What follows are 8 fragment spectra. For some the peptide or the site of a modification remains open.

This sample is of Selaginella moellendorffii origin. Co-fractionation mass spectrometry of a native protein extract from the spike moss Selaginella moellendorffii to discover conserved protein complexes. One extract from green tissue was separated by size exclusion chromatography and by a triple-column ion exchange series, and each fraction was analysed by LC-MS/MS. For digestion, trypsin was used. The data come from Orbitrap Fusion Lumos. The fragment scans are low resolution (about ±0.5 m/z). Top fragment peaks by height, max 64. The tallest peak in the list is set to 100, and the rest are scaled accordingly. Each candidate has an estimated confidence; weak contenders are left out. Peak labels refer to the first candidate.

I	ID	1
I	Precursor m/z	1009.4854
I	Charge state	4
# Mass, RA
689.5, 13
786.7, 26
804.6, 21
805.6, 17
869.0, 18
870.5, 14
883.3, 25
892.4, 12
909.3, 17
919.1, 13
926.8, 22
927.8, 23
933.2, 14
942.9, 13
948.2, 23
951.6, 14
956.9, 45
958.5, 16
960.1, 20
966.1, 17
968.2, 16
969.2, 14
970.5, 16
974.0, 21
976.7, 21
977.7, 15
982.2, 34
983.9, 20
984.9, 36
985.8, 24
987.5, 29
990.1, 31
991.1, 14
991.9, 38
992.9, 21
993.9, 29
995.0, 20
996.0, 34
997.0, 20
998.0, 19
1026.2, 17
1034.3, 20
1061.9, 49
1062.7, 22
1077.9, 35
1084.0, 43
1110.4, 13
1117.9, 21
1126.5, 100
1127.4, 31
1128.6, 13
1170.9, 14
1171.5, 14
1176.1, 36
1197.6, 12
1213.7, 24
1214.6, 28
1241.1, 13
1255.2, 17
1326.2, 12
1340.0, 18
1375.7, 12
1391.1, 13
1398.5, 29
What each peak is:
1061.9  y20++
1126.5  y21++ +E
1176.1  y22++ +V
1255.2  y24++ +GT
956.9  b19++
984.9  b20++ +G
Best candidate: ATAADEKVPQNIETGGTVEGN(deam)VDEPEDHVATAPEITEAK at M+1 (confidence 0.30) / ATAADEKVPQNIETGGTVEGNVDEPEDHVATAPEITEAK at M+2 (confidence 0.10)

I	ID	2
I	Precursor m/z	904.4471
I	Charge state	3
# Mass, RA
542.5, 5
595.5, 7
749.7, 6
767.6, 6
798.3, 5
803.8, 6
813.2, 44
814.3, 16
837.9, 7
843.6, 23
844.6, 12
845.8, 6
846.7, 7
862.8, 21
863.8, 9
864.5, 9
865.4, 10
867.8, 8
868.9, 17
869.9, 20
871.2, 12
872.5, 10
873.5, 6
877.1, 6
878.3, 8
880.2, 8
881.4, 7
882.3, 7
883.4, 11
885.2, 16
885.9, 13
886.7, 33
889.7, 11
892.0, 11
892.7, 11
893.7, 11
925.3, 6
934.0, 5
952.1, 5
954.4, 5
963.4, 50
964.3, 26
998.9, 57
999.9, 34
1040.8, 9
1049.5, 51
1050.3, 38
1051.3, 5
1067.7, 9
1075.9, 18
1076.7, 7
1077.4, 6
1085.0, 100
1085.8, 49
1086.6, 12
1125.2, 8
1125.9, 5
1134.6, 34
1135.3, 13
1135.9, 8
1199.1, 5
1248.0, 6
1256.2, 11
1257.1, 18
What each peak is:
843.6  y7
813.2  y14++
862.8  y15++ +V
963.4  y17++ +NS
998.9  y18++ +A
1049.5  y19++ +T
1085.0  y20++ +A
1134.6  y21++ +V
1199.1  y22++ +E
877.1  b17++
844.6  y7 M+1
Best candidate: TPDEVATANSVPVN(deam)SLRDPQQDAER at M+1 (confidence 0.60) / TPDEVATAN(deam)SVPVNSLRDPQQDAER at M+1 (confidence 0.10) / TPDEVATANSVPVNSLRDPQ(deam)QDAER at M+1 (confidence 0.10) / TPDEVATANSVPVNSLRDPQQ(deam)DAER at M+1 (confidence 0.10)

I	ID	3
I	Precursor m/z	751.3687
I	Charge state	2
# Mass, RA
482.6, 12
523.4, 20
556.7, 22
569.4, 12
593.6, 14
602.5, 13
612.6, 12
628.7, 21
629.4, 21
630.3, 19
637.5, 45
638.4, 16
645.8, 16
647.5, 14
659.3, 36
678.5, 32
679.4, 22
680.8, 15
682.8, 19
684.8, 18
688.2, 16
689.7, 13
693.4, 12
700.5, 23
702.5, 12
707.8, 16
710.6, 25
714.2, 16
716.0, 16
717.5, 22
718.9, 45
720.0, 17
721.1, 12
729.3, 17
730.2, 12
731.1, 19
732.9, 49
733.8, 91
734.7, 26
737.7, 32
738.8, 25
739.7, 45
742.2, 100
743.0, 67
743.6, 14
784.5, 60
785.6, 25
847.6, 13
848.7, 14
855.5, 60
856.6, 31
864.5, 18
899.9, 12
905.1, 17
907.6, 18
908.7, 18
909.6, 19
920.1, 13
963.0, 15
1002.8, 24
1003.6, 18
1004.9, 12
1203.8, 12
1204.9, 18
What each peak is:
523.4  y4
637.5  y5 +N
784.5  y6 +F
855.5  y7 +A
602.5  y10++ +SNF
659.3  y11++ +L
717.5  b7
700.5  b7-NH3
847.6  b8-NH3
742.2  p-H2O++
638.4  y5 M+1
785.6  y6 M+1
856.6  y7 M+1
Best candidate: ALLSNFAFNNM(ox)SR at M+1 (confidence 0.99)
Bond coverage: 6 of 12
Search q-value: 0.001

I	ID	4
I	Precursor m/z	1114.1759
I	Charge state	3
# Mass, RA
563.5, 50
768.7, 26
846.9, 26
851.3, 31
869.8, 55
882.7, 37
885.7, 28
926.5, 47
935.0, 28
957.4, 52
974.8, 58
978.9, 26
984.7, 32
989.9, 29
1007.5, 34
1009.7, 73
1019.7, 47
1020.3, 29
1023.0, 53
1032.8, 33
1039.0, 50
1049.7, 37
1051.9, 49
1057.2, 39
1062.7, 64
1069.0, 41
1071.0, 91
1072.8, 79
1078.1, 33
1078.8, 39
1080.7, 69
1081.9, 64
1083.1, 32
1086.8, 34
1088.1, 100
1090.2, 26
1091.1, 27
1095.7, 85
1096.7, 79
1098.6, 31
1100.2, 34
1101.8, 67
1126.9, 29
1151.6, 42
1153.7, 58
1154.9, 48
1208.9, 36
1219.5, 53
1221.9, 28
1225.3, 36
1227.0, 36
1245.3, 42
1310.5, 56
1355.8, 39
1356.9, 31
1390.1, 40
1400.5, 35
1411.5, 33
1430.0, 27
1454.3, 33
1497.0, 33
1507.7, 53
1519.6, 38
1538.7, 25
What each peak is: none
Best candidate: not identified

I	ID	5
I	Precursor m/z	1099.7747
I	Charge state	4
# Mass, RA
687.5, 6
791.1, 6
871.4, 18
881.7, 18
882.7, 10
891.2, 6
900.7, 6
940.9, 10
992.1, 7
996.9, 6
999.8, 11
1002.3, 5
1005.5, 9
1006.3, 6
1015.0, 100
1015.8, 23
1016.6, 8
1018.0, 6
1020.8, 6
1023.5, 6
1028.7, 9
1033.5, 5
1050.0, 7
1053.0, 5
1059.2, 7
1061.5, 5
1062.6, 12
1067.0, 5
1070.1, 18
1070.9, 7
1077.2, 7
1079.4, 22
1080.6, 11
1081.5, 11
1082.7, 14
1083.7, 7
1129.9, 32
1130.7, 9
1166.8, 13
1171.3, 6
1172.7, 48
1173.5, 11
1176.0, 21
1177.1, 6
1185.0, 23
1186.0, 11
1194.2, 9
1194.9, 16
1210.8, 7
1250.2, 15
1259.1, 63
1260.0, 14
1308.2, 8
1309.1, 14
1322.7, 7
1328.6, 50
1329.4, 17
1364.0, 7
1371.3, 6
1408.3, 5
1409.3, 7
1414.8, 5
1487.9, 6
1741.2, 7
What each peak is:
687.5  y6
1487.9  y14
1015.0  y19++
1129.9  y21++ +TE
1194.2  y22++ +E
1259.1  y23++ +E
1308.2  y24++ +V
1408.3  y26++ +AE
940.9  b17++
1079.4  y20++ or a10
1176.0  b21-NH3++ or b21-H2O++
1185.0  b21++ or y22-H2O++
Best candidate: AVDQPEQIPEDKTEAEVEETEPNAEETLAAETVDKVPESK at M+1 (confidence 0.40) / AVDQPEQIPEDKTEAEVEETEPN(deam)AEETLAAETVDKVPESK (confidence 0.25) / AVDQ(deam)PEQIPEDKTEAEVEETEPNAEETLAAETVDKVPESK (confidence 0.10) / AVDQPEQ(deam)IPEDKTEAEVEETEPNAEETLAAETVDKVPESK (confidence 0.10)
Source protein: Uncharacterized protein (SELMODRAFT_443333, D8S0I6)

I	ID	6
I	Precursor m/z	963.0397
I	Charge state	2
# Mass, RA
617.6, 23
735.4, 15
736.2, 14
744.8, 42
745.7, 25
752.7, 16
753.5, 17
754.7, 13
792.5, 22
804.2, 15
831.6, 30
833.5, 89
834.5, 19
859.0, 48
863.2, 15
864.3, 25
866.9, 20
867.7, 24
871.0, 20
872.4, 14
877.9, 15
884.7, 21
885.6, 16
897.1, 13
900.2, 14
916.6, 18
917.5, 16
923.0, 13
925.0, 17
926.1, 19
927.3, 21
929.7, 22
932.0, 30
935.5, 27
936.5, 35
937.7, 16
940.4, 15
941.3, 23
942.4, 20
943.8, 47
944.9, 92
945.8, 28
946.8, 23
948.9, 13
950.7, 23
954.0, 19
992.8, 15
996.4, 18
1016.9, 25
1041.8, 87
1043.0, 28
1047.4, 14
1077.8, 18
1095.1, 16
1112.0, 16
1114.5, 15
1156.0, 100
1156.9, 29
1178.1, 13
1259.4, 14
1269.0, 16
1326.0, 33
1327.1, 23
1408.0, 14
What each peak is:
617.6  y5
831.6  y7 +TI
944.9  y8 +I
1041.8  y9 +P
1156.0  y10 +N
1269.0  y11 +L
1326.0  y12 +G
884.7  b9
1408.0  b14
752.7  b8-H2O
753.5  b8-NH3
867.7  b9-NH3
1077.8  b11-NH3
945.8  y8 M+1
1043.0  y9 M+1
1156.9  y10 M+1
1327.1  y12 M+1
Best candidate: TLAENAGLNPITIVTELR (confidence 0.55)

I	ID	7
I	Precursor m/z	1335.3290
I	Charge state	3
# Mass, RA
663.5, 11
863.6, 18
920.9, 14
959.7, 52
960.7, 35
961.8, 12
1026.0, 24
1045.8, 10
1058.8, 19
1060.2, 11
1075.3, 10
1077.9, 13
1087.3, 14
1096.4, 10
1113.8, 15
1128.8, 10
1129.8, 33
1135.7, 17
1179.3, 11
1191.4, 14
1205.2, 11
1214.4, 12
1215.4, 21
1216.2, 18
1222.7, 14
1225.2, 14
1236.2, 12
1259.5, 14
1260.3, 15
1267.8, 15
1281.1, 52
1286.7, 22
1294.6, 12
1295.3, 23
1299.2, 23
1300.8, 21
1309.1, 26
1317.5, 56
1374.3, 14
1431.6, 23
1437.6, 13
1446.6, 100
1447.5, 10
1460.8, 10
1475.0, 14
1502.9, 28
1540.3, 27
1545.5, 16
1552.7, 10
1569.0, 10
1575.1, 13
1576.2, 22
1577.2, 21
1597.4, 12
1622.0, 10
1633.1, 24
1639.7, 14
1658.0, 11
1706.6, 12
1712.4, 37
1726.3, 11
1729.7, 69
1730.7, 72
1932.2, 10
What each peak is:
959.7  y9
1058.8  y10 +V
1129.8  y11 +A
1026.0  y19++
1075.3  y20++ +V
1729.7  y32++
1113.8  b10
1281.1  y24-H2O++
1569.0  a15
960.7  y9 M+1
Best candidate: FDLAVPVEELPQSGNEEVQEPQPVLEAVPEASEEAVK at M+1 (confidence 0.40) / FDLAVPVEELPQSGNEEVQ(deam)EPQPVLEAVPEASEEAVK (confidence 0.10) / FDLAVPVEELPQSGNEEVQEPQ(deam)PVLEAVPEASEEAVK (confidence 0.10)

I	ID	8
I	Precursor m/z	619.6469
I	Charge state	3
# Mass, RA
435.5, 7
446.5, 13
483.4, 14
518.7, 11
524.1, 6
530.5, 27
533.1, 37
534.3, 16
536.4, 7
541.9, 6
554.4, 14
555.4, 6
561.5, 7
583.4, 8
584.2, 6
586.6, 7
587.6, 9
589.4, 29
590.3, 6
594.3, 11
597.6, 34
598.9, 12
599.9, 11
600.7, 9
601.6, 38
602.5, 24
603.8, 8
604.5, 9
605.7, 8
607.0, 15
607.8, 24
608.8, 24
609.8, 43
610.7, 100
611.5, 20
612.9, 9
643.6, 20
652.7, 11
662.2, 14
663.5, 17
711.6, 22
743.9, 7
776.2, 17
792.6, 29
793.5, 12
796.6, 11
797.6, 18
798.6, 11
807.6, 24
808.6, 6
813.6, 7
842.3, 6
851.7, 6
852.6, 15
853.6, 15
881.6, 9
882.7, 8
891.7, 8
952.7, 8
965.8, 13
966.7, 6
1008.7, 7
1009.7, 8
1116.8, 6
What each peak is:
435.5  y3 +EMR
663.5  y5 +EV
792.6  y6 +E
891.7  y7 +V
446.5  y7++
530.5  y9++ +PA
807.6  y14++
797.6  b7
965.8  b9 +PA
533.1  b10++ +V
597.6  b11++ +E
662.2  b12++ +E
711.6  b13++ +V
776.2  b14++ +E
483.4  b9++ or b4-NH3
793.5  y6 M+1
798.6  b7 M+1
966.7  b9 M+1
Best candidate: LETRPAEPAVEEVEMR at M+1 (confidence 0.99)
Bond coverage: 8 of 15
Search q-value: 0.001
Source protein: Uncharacterized protein (SELMODRAFT_425597, D8STM0)